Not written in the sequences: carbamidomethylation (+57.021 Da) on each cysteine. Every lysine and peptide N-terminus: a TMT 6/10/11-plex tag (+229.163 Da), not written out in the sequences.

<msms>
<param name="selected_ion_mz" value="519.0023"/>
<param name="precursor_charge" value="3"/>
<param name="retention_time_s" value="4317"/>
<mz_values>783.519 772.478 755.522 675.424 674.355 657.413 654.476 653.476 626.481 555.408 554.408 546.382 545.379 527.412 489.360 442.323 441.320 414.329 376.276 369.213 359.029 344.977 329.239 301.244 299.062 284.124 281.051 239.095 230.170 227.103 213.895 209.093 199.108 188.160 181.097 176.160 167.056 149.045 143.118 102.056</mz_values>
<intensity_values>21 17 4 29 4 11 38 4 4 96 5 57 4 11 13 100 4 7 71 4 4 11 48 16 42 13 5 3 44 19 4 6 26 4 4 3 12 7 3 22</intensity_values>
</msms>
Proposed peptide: VLIVEPEGIK (firm)
Molecular formula: C67[13C]8H129N13[15N]2O19 | Error: +3.4 ppm | Matched intensity: 84% | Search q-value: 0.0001 | Neutral mass: 1553.985 Da | Order not shown by the fragments: none
Fragment annotation:
| m/z | ion |
|---|---|
| 102.056 | immonium E |
| 199.108 | internal EP-CO |
| 209.093 | internal EP-H2O |
| 227.103 | internal EP |
| 230.170 | cleaved tag |
| 284.124 | internal PEG |
| 301.244 | a1 |
| 329.239 | b1 |
| 376.276 | y1 |
| 414.329 | a2 |
| 442.323 | b2 |
| 489.360 | y2 |
| 527.412 | a3 |
| 546.382 | y3 |
| 555.408 | b3 |
| 626.481 | a4 |
| 654.476 | b4 |
| 657.413 | y4-H2O |
| 675.424 | y4 |
| 755.522 | a5 |
| 772.478 | y5 |
| 783.519 | b5 |

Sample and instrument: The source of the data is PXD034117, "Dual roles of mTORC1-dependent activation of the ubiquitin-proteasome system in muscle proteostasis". The analysed material came from Mus musculus. Sample details: material: skeletal muscle. Enzymatic digestion was performed using trypsin. The mass spectrometer was Q Exactive HF.